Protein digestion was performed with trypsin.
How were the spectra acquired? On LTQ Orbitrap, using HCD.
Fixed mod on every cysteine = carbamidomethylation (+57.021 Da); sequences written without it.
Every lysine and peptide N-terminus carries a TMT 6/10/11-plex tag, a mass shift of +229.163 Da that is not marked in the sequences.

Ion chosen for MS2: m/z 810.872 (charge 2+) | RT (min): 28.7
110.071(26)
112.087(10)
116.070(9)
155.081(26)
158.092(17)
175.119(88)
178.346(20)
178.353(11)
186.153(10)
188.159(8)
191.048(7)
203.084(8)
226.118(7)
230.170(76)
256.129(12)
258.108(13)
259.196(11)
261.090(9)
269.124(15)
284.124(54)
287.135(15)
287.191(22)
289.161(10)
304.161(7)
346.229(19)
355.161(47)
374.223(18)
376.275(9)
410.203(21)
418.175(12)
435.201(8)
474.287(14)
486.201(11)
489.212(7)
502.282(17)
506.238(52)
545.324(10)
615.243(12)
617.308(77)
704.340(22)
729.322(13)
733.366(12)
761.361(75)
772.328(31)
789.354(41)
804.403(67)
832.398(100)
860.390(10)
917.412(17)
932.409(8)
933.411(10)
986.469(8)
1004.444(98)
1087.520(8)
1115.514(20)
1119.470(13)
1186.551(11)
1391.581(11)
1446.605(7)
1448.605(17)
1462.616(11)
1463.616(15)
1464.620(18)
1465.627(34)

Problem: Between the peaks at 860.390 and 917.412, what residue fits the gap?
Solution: The separation is 57.022, consistent with glycine (G) at residue mass 57.021.

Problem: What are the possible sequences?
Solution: GSQDSGAPGEAMER, 99%

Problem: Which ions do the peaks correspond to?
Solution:
175.119,y1
304.161,y2
435.201,y3
506.238,y4
789.354,y7
860.390,y8
917.412,y9
1004.444,y10
1119.470,y11
287.191,b1
374.223,b2
502.282,b3
617.308,b4
704.340,b5
761.361,b6
832.398,b7
986.469,b9
1115.514,b10
1186.551,b11
158.092,y1-NH3
287.135,y2-NH3
418.175,y3-NH3
489.212,y4-NH3
772.328,y7-NH3
259.196,a1
346.229,a2
474.287,a3
733.366,a6
804.403,a7
1087.520,a10
155.081,internal-PG
203.084,internal-AM
226.118,internal-GAP
258.108,internal-GEA
261.090,internal-ME
284.124,internal-PGE
355.161,internal-APGE
486.201,internal-PGEAM
615.243,internal-PGEAME
112.087,imm R-NH3
230.170,intact tag

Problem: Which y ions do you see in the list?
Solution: y1, y2, y3, y4, y7, y8, y9, y10 and y11.

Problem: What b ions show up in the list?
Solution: b1, b2, b3, b4, b5, b6, b7, b9, b10 and b11.

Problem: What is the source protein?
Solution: Regulator of nonsense transcripts 3A (UPF3A, Q9H1J1, Homo sapiens), residues 400 to 413.